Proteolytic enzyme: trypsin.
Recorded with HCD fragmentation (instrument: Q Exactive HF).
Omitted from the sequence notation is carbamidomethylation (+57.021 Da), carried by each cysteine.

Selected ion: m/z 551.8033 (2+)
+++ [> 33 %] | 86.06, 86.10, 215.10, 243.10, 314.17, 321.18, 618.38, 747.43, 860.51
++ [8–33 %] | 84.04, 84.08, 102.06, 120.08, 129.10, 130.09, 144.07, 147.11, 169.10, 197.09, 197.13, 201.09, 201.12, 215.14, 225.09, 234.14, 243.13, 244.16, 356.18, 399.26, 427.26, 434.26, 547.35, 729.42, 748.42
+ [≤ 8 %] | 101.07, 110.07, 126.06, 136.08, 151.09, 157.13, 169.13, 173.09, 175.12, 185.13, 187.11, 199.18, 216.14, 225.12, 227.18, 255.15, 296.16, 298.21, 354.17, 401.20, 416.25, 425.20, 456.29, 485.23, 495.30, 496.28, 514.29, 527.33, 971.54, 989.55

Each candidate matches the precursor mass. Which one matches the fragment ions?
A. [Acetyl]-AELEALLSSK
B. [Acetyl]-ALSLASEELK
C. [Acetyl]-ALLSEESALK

A
Looking at matched b and y ions, we get 12 for A, 4 for B and 3 for C.

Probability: 85%
Annotation: 147.11 y1 +K, 234.14 y2 +S, 321.18 y3 +S, 434.26 y4 +L, 547.35 y5 +L, 618.38 y6 +A, 747.43 y7 +E, 860.51 y8 +L, 989.55 y9 +E, 243.10 b2 +[Acetyl]-AE, 356.18 b3 +L, 485.23 b4 +E, 129.10 y1-H2O, 130.09 y1-NH3, 216.14 y2-H2O, 416.25 y4-H2O, 729.42 y7-H2O, 971.54 y9-H2O, 225.09 b2-H2O, 86.06 a1, 215.10 a2, 157.13 internal AL-CO, 173.09 internal EA-CO, 185.13 internal AL, 199.18 internal LL-CO, 201.09 internal EA, 201.12 internal LS, 215.14 internal EL-CO, 225.12 internal EL-H2O, 227.18 internal LL, 243.13 internal EL, 296.16 internal LEA-H2O, 298.21 internal ALL, 314.17 internal LEA, 427.26 internal LEAL, 84.04 immonium E-H2O, 84.08 immonium K-NH3, 86.10 immonium L/I, 102.06 immonium E